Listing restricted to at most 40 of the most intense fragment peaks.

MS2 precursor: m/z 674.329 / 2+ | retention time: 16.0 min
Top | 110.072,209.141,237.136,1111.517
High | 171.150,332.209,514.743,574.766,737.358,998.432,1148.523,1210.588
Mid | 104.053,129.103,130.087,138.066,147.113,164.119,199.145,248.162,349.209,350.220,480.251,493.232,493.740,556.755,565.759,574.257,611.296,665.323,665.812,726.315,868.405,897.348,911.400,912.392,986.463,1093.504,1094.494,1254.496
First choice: HVLSGQDMMTTK
P(correct): 99%
Modified residues: none
Chemical formula: C55H94N16O19S2
Calculated mass: 1346.6323 Da
Cleavages seen: 10 of 11
Residues the ladder does not order: G5-Q6
Peak annotations: 104.053 (imm(M)), 110.072 (imm(H)), 129.103 (y1-H2O), 130.087 (y1-NH3), 147.113 (y1), 209.141 (a2), 237.136 (b2), 248.162 (y2), 332.209 (b3-H2O), 349.209 (y3), 350.220 (b3), 480.251 (y4), 611.296 (y5), 665.323 (precursor-H2O 2+), 665.812 (precursor-NH3 2+), 726.315 (y6), 737.358 (b7), 868.405 (b8), 911.400 (y8), 998.432 (y9), 1093.504 (y10-H2O), 1094.494 (y10-NH3), 1111.517 (y10), 1210.588 (y11)

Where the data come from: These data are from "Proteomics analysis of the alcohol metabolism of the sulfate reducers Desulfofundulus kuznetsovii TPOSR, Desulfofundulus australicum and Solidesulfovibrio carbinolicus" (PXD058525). Protein cleavage by trypsin. The fragmentation method was HCD, and the measurements were made on Orbitrap Exploris 480.